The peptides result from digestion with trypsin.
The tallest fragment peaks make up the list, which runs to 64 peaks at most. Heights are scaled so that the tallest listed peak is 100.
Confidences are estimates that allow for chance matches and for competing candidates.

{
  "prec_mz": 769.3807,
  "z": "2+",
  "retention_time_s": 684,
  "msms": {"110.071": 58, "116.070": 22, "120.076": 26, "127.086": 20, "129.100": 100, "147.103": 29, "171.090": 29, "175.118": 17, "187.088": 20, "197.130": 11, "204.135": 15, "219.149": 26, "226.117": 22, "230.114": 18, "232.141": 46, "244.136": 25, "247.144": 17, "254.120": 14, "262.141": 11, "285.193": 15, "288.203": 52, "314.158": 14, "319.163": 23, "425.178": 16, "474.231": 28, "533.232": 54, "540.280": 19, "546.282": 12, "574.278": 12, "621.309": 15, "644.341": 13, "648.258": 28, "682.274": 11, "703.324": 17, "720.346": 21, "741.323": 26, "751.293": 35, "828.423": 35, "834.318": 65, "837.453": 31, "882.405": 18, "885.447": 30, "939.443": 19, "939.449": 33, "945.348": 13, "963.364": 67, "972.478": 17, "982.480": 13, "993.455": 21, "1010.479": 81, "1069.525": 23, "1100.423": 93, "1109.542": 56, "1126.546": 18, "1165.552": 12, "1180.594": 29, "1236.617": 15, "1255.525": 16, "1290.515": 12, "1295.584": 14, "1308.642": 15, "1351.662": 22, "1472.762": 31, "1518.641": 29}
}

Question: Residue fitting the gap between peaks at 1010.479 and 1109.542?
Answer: A gap of 99.063 fits valine (V), residue mass 99.068.

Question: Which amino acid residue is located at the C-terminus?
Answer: P = proline.

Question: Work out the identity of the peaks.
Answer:
- y1, 116.070
- y2, 230.114
- b5, 621.309
- b8, 939.443
- b9, 1010.479
- b10, 1109.542
- b11, 1180.594
- b12, 1308.642
- b9-NH3, 993.455
- a9, 982.480
- Imm-H, 110.071

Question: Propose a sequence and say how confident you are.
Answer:
  HLNQQFNGAVAQNP [99%]

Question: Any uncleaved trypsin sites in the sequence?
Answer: Zero missed sites.

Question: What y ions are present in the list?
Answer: y1 and y2.